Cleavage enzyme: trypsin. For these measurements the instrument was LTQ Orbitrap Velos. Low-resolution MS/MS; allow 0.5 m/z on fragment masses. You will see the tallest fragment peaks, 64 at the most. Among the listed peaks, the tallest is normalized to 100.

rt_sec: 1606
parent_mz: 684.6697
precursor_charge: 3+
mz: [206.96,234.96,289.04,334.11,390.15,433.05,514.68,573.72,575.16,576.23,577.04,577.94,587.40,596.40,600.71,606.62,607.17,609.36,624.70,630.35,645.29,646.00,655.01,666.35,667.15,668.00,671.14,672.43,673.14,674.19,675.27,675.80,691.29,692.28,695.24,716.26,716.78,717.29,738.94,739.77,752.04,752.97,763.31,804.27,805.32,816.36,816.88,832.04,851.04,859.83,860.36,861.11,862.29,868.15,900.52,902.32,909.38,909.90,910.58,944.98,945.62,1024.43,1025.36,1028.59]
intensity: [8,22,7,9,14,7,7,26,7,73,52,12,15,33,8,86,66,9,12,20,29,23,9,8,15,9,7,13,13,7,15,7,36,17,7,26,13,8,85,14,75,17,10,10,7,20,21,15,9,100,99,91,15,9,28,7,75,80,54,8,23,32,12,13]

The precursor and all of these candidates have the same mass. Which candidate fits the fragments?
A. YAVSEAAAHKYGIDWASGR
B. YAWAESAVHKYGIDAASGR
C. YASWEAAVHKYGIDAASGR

A - YAVSEAAAHKYGIDWASGR. How many b and y ions match? 26 for A, 13 for B and 11 for C.

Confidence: 99%
Fragment annotation:
390.15 y4
576.23 y5
691.29 y6
804.27 y7
1024.43 y9
645.29 y11++
716.26 y13++
752.04 y14++
816.88 y15++
859.83 y16++
573.72 y16+++
909.90 y17++
606.62 y17+++
944.98 y18++
234.96 b2
334.11 b3
763.31 b8
1028.59 b10
514.68 b10++
596.40 b11++
738.94 b14++
832.04 b15++
851.04 y16-H2O++
587.40 b11-H2O++
206.96 a2
900.52 b9 or y17-H2O++
1025.36 y9 iso1